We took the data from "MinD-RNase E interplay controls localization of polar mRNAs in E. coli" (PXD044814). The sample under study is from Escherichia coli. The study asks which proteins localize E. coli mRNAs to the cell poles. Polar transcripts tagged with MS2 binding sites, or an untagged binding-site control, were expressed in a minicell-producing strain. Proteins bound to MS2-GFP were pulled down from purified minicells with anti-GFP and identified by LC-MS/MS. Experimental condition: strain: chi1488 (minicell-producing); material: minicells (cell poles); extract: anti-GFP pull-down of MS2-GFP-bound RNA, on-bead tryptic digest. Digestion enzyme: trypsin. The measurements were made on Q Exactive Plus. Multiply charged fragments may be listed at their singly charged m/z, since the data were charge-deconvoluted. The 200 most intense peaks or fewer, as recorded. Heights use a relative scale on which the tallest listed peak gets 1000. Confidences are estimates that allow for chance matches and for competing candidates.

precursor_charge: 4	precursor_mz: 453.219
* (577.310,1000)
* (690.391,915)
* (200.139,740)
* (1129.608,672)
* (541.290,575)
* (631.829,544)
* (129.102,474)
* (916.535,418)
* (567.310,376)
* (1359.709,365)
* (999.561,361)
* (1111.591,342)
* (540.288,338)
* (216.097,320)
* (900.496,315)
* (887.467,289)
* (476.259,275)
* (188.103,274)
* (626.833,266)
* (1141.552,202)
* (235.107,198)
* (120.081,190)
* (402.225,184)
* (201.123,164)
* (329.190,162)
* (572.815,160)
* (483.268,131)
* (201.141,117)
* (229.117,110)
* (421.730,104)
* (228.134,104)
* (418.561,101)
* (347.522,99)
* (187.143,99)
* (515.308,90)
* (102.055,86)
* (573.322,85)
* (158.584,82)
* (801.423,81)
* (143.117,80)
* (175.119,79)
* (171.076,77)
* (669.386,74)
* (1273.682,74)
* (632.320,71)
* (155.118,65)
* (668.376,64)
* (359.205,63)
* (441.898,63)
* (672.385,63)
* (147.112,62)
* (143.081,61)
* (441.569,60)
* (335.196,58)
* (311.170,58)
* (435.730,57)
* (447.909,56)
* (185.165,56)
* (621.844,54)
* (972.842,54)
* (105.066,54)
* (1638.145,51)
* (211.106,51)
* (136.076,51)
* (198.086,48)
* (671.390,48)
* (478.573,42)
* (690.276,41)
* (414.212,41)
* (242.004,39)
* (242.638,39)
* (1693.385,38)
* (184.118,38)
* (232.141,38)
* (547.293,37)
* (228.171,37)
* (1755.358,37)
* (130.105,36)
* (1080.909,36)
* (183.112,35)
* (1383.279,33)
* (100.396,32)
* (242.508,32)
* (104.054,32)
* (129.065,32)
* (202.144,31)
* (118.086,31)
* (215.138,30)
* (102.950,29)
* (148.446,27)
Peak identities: 175.119 is y1, 402.225 is y6(2+), 916.535 is y7, 515.308 is y8(2+), 572.815 is y9(2+), 1273.682 is y10, 478.573 is y11(3+), 414.212 is y3-H2O, 235.107 is a2, 102.055 is immonium E, 120.081 is immonium F, 573.322 is y9(2+) iso1
Leading candidate: DFNC[Carbamidomethyl]EDIISRKEQR (90%)
Intensity explained: 12%
Bond coverage: 7 of 13
Protein: 3-oxoacyl-[acyl-carrier-protein] synthase 2 (fabF, P0AAI7)
Residues: 56-69
Measured neutral mass: 1808.847 Da